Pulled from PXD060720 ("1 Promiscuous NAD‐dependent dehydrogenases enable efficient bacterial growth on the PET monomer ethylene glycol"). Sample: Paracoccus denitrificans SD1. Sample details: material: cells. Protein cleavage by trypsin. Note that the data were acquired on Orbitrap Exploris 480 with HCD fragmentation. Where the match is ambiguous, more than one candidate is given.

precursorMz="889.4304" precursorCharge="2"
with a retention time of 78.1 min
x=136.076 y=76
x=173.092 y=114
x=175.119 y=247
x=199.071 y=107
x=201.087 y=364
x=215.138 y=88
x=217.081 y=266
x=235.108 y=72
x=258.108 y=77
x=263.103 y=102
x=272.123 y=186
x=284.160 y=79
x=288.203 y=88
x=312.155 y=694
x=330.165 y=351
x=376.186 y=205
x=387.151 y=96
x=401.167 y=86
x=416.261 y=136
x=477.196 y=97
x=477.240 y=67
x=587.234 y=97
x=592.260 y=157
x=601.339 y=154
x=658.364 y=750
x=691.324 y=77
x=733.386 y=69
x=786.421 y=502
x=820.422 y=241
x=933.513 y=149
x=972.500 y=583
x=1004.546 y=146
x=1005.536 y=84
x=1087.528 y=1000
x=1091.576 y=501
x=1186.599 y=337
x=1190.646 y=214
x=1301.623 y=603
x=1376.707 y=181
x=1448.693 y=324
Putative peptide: DTLFDVDWQGGQQIR
Conf.: strong, 85%
Next best: DTIFDVDWQGGQQIR (very weak, 15%)
Modifications: none | Bonds covered: 12 of 14 | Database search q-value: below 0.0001 | From protein: Guanylate kinase (gmk, A1B908) | Position in protein: 99-113 | Protein's organism: Paracoccus denitrificans | Measured neutral mass: 1776.846 Da | Residues whose order the peaks leave open: D1-T2, G11-Q12
Peaks accounted for (top candidate): y1 at 175.12, b2-H2O at 199.07, int. TL at 215.14, b2 at 217.08, int. FD-CO at 235.11, int. FD at 263.10, y2 at 288.20, b3-H2O at 312.16, b3 at 330.17, int. LFD at 376.19, y3 at 416.26, int. FDVD at 477.20, b4 at 477.24, b5 at 592.26, y5 at 601.34, y6 at 658.36, b6 at 691.32, y7 at 786.42, y8 at 972.50, y9 at 1087.53, y10 at 1186.60, y11 at 1301.62, y12 at 1448.69